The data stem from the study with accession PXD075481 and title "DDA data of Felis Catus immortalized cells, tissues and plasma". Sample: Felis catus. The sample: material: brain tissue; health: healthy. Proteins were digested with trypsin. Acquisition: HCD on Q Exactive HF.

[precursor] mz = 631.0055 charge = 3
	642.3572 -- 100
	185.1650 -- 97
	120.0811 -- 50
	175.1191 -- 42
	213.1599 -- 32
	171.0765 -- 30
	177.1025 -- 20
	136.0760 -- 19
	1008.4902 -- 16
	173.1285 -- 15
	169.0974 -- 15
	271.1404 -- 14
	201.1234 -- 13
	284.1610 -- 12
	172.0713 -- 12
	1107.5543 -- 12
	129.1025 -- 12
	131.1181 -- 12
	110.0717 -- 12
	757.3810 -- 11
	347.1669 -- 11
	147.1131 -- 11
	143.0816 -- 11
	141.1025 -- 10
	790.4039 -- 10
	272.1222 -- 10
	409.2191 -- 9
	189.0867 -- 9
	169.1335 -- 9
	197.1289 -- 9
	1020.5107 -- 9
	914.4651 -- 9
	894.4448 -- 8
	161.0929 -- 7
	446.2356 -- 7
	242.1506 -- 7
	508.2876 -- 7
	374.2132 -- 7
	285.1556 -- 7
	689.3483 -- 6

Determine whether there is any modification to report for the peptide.
No, none to report.

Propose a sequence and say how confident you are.
LVTSIGNVVNHDPVVGDR 0.99

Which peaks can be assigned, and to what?
| m/z | ion |
|---|---|
| 175.1191 | y1 +R |
| 347.1669 | y3 +GD |
| 446.2356 | y4 +V |
| 642.3572 | y6 +PV |
| 757.3810 | y7 +D |
| 894.4448 | y8 +H |
| 1008.4902 | y9 +N |
| 1107.5543 | y10 +V |
| 689.3483 | y13++ +GNV |
| 213.1599 | b2 +LV |
| 185.1650 | a2 |
| 161.0929 | int(TS-CO) |
| 169.1335 | int(PV-CO) |
| 171.0765 | int(TS-H2O) |
| 172.0713 | int(GN) |
| 173.1285 | int(VT-CO) |
| 189.0867 | int(TS) |
| 197.1289 | int(PV) |
| 201.1234 | int(VT) |
| 271.1404 | int(GNV) |
| 272.1222 | int(VGD) |
| 285.1556 | int(IGN) |
| 110.0717 | Imm-H |